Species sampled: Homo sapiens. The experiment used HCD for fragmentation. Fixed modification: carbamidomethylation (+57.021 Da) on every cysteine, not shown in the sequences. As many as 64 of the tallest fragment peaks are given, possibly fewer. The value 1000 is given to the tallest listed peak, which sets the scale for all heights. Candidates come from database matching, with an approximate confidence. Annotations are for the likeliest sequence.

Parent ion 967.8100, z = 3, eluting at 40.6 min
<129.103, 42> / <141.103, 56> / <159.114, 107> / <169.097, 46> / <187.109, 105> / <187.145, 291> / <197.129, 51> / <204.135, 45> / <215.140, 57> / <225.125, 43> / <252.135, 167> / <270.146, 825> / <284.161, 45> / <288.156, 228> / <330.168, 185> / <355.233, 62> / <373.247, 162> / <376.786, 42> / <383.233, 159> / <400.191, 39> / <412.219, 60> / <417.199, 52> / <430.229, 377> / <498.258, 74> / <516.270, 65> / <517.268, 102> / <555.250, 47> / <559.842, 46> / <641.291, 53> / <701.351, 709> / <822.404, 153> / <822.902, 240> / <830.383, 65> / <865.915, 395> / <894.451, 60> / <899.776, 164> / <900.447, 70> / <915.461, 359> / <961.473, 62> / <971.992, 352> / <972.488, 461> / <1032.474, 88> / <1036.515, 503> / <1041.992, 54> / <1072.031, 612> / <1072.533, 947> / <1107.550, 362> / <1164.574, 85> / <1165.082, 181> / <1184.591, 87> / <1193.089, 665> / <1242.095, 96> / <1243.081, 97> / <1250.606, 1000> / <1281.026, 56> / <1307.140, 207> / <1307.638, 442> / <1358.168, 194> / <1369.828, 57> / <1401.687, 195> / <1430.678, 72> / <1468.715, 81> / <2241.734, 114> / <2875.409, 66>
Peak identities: 204.135 [y2] | 430.229 [y4] | 517.268 [y5] | 701.351 [y7] | 830.383 [y8] | 1032.474 [y10] | 1430.678 [y14] | 822.404 [y16++] | 865.915 [y17++] | 915.461 [y18++] | 971.992 [y19++] | 1036.515 [y20++] | 1072.031 [y21++] | 1107.550 [y22++] | 1164.574 [y23++] | 1193.089 [y24++] | 1250.606 [y25++] | 1307.140 [y26++] | 187.109 [b2] | 288.156 [b3] | 516.270 [b5] | 129.103 [y1-H2O] | 412.219 [y4-H2O] | 1242.095 [y25-NH3++] | 169.097 [b2-H2O] | 270.146 [b3-H2O] | 383.233 [b4-H2O] | 498.258 [b5-H2O] | 159.114 [a2] | 961.473 [precursor-H2O+++] | 187.145 [internal-TI-CO] | 197.129 [internal-PV] | 215.140 [internal-TI] | 284.161 [internal-PVS] | 330.168 [internal-TID] | 417.199 [internal-STID] | 822.902 [y16++ iso1] | 972.488 [y19++ iso1] | 1072.533 [y21++ iso1] | 1165.082 [y23++ iso1] | 1307.638 [y26++ iso1]
Call: VSTIDGNAAELVSGRPVSDTTEPSSPEGK with an M+1 precursor
How sure: 0.80
Competing matches: VSTIDGN(+0.98)AAELVSGRPVSDTTEPSSPEGK - 0.10
The 1 Da shift has two readings: isotope or deamidation.